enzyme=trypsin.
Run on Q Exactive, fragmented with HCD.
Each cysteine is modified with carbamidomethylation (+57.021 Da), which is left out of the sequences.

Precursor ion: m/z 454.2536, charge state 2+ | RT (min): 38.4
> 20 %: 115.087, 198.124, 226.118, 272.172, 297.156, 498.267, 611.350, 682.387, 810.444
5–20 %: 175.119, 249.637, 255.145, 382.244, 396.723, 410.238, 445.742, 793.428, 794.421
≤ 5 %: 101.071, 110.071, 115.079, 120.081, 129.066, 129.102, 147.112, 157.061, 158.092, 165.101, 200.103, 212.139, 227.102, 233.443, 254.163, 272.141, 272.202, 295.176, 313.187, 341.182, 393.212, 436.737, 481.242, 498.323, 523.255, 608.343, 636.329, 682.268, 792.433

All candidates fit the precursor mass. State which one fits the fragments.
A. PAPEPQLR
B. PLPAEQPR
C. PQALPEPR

C; PQALPEPR.

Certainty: confident
Annotation: y1 175.12; y2 272.17; y4 498.27; y4²⁺ 249.64; y5 611.35; y6 682.39; y7 810.44; b2 226.12; b3 297.16; b4 410.24; b6 636.33; y1-NH3 158.09; y2-H2O 254.16; y2-NH3 255.15; y4-NH3 481.24; y7-H2O 792.43; y7-H2O²⁺ 396.72; b4-NH3 393.21; a2 198.12; a4 382.24; a6 608.34; p-NH3²⁺ 445.74; internal-QA 200.10; internal-PE 227.10; internal-QAL 313.19; imm Q 101.07